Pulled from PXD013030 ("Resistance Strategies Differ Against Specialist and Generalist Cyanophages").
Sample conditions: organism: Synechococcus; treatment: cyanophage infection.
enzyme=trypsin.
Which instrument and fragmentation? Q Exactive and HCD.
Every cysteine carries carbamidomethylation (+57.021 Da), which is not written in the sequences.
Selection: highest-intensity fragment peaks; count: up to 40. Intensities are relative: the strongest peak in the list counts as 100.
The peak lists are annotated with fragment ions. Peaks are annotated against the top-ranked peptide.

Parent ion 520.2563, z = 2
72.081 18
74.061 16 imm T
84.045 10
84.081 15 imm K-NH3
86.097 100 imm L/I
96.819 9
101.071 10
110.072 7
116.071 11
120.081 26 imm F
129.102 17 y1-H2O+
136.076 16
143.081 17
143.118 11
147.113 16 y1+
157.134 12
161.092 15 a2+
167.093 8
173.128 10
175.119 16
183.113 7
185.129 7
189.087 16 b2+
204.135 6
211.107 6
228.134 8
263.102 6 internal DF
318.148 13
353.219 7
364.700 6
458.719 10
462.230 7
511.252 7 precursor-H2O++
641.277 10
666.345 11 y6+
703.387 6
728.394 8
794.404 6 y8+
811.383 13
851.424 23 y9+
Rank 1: STGGAGSDFLK
Confidence: 0.80